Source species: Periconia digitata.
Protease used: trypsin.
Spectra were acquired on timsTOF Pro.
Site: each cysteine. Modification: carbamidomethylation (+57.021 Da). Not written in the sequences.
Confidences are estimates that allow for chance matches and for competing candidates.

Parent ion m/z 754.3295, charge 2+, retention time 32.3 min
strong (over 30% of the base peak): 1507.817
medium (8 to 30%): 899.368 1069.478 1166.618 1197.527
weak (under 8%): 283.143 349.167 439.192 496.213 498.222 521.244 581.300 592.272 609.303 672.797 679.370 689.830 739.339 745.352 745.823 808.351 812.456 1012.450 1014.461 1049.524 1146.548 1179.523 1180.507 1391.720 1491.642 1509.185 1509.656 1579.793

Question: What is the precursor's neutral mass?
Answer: Applying (m/z − 1.00728) × 2 yields 1506.644 Da.

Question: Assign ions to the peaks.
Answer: y(4) (521.244), y(5) +A (592.272), y(6) +F (739.339), y(7) +C (899.368), y(8) +L (1012.450), y(9) +G (1069.478), y(10) +Q (1197.527), y(11)++ +F (672.797), b(3) +YFQ (439.192), b(4) +G (496.213), b(5) +L (609.303), y(8)-NH3++ (498.222), y(10)-H2O (1179.523), y(10)-NH3 (1180.507), a(2) (283.143), a(5) (581.300), precursor-NH3++ (745.823)

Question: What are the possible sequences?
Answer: YFQGLCFAQDMK, probability 99%

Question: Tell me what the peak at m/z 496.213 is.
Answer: mz=496.213; ion=b(4); description=the first 4 residues (YFQG), charge 1+

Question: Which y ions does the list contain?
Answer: y4, y5, y6, y7, y8, y9, y10 and y11.

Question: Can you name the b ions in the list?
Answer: b3, b4 and b5.

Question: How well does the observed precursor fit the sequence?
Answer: m/z (calc) = 754.3391; error = -12.7 ppm.